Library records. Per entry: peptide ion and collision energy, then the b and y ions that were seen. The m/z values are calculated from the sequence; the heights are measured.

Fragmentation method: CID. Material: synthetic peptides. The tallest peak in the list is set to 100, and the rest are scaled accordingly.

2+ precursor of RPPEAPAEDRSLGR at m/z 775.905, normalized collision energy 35
254.161 5 b2
432.257 10 y4
452.236 2 y8^2
480.257 10 b4
536.281 1 y10^2
560.281 1 b10^2
588.358 24 y5
648.346 2 b6
660.339 1 b12^2
688.849 58 b13^2
697.855 100 y13^2
703.385 9 y6
719.383 2 b7
848.426 14 b8
903.464 1 y8
963.453 38 b9
1071.554 3 y10
1119.554 4 b10
1297.650 5 y12
1376.692 1 b13

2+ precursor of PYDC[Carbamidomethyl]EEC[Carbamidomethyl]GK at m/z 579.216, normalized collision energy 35
204.134 3 y2
261.123 14 b2
364.165 15 y3
376.150 17 b3
493.208 11 y4
530.689 6 y8^2
536.181 5 b4
622.250 7 y5
665.224 7 b5
782.281 24 y6
794.266 8 b6
897.308 100 y7
954.297 3 b7
1011.318 2 b8
1060.371 29 y8

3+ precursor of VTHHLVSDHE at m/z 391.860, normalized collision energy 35
148.060 2 y1
201.123 6 b2
285.119 4 y2
293.627 1 y5^2
294.666 7 b5^2
338.182 1 b3
344.200 10 b6^2
350.169 3 y6^2
418.698 9 y7^2
445.230 3 b8^2
475.241 5 b4
487.178 100 y4
513.759 5 b9^2
537.752 60 y9^2
586.247 8 y5
588.325 5 b5
699.331 3 y6
836.390 4 y7

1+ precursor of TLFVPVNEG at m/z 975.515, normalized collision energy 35
319.125 2 y3
362.207 2 b3
461.276 1 b4
515.246 100 y5
558.329 3 b5
614.314 15 y6
657.397 9 b6
761.383 14 y7
771.440 13 b7
874.467 1 y8
900.483 89 b8

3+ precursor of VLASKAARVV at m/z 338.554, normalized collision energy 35
213.160 9 b2
222.650 1 y4^2
258.169 1 y5^2
285.684 3 b6^2
321.203 2 b7^2
365.732 1 y7^2
401.251 100 y8^2
444.293 4 y4
457.793 18 y9^2
515.330 2 y5

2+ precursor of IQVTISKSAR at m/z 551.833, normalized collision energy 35
175.119 5 y1
242.150 40 b2
246.156 3 y2
331.203 2 y6^2
333.188 12 y3
341.218 13 b3
381.727 4 y7^2
429.258 1 b8^2
431.261 45 y8^2
442.266 7 b4
461.283 9 y4
464.777 3 b9^2
495.291 32 y9^2
548.315 6 y5
642.382 2 b6
661.399 26 y6
762.447 80 y7
770.477 2 b7
857.509 2 b8
861.515 100 y8
928.546 5 b9
989.574 1 y9

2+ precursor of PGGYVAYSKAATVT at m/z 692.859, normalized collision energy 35
212.103 6 b3
219.134 4 y2
320.182 5 y3
375.166 41 b4
391.219 4 y4
456.245 2 y9^2
462.256 4 y5
474.235 70 b5
497.753 2 b10^2
505.779 2 y10^2
533.272 7 b11^2
545.272 85 b6
583.796 23 b12^2
587.311 1 y11^2
590.351 23 y6
615.822 13 y12^2
633.330 63 b13^2
644.333 5 y13^2
677.383 34 y7
708.335 100 b7
795.367 28 b8
840.446 48 y8
911.483 78 y9
923.462 13 b9
994.499 9 b10
1010.552 27 y10
1065.536 34 b11
1166.584 22 b12
1173.615 1 y11
1230.636 4 y12
1265.652 4 b13
1287.658 2 y13

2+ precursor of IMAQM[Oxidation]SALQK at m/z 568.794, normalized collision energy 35
245.132 23 b2
275.171 9 y2
316.169 6 b3
347.184 1 y6^2
388.255 11 y3
411.213 4 y7^2
444.228 7 b4
446.731 60 y8^2
459.293 7 y4
512.252 33 y9^2
546.325 26 y5
591.263 7 b5
678.295 4 b6
693.360 24 y6
749.332 6 b7
821.419 24 y7
862.416 12 b8
892.456 100 y8
990.475 18 b9
1023.496 6 y9

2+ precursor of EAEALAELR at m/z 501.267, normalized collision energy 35
175.119 4 y1
201.087 7 b2
288.203 20 y2
330.130 2 b3
336.706 2 y6^2
401.167 5 b4
417.246 41 y3
488.283 100 y4
514.251 6 b5
585.288 4 b6
601.367 32 y5
672.404 14 y6
714.330 3 b7
801.446 6 y7
827.415 2 b8

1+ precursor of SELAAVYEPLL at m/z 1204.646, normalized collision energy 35
342.239 2 y3
471.281 3 y4
472.240 3 b5
571.309 12 b6
634.345 6 y5
733.413 3 y6
734.372 13 b7
804.450 3 y7
863.415 100 b8
875.487 1 y8
960.467 4 b9
988.571 3 y9
1073.551 23 b10

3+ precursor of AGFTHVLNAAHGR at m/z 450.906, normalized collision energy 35
175.119 4 y1
185.103 23 y3^2
220.622 9 y4^2
232.140 23 y2
256.140 12 y5^2
257.624 4 b5^2
276.134 7 b3
307.158 6 b6^2
313.162 23 y6^2
363.700 4 b7^2
369.199 100 y3
369.704 29 y7^2
377.182 16 b4
419.238 32 y8^2
420.722 25 b8^2
440.236 49 y4
456.240 4 b9^2
487.768 74 y9^2
491.759 13 b10^2
511.274 23 y5
514.241 10 b5
538.291 65 y10^2
560.288 16 b11^2
588.799 4 b12^2
611.826 78 y11^2
613.309 19 b6
625.316 26 y6
640.336 68 y12^2
726.393 12 b7
738.401 13 y7
837.469 4 y8
840.436 12 b8
911.473 14 b9
982.510 7 b10

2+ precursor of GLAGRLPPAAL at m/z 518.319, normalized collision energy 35
171.113 5 b2
203.139 9 y2
242.150 14 b3
274.176 12 y3
284.682 5 b6^2
299.171 12 b4
369.237 5 y7^2
371.229 30 y4
381.735 5 b8^2
397.748 7 y8^2
417.253 16 b9^2
433.266 47 y9^2
452.772 100 b10^2
455.272 28 b5
468.282 51 y5
489.808 56 y10^2
568.357 44 b6
581.366 9 y6
665.409 16 b7
737.467 9 y7
794.488 16 y8
833.499 19 b9
865.525 9 y9
904.536 9 b10

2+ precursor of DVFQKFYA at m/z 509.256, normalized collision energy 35
215.103 29 b2
253.118 24 y2
362.171 10 b3
383.200 5 b6^2
400.187 5 y3
402.208 100 y6^2
451.742 3 y7^2
464.732 94 b7^2
490.230 9 b4
528.282 18 y4
618.325 8 b5
656.340 26 y5
765.393 61 b6
803.409 89 y6
928.456 30 b7